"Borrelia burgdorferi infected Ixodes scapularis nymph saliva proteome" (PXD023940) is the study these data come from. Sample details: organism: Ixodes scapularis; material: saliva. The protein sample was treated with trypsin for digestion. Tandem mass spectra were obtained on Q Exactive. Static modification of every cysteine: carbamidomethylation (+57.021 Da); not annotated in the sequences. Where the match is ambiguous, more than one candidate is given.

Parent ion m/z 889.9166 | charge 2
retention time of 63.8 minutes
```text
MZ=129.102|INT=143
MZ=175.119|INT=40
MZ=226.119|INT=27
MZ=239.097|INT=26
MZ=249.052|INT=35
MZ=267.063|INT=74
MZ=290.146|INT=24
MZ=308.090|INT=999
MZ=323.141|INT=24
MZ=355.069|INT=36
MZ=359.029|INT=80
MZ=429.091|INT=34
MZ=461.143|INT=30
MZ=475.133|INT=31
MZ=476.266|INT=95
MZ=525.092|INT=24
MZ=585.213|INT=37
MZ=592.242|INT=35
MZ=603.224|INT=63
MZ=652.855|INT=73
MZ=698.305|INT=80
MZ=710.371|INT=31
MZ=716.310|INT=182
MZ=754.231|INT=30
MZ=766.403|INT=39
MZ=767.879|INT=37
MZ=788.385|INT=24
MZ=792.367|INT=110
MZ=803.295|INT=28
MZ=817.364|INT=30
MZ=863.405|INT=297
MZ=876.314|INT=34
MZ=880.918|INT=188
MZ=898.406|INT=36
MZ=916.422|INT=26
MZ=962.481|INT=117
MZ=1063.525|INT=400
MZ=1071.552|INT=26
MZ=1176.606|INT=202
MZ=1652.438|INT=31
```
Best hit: EDDDKLTVASNDLGMR
Reliability: 0.99
Elemental formula: C71H119N21O30S; Theoretical neutral mass: 1777.8152 Da; Mass error: +1.9 ppm; Intensity explained: 54%; Specificity: one end was not made by the enzyme; Order taken from the database: E1-D2, S10-D12, L13-M15
Assignments:
- y1, 175.12
- y4, 476.27
- y7, 792.37
- y8, 863.41
- y9, 962.48
- y10, 1063.53
- y11, 1176.61
- y12^2, 652.86
- y13^2, 710.37
- y14^2, 767.88
- b4, 475.13
- b5, 603.22
- b6, 716.31
- b7, 817.36
- b8, 916.42
- b5-H2O, 585.21
- b6-H2O, 698.31
- b8-H2O, 898.41
- precursor-H2O^2, 880.92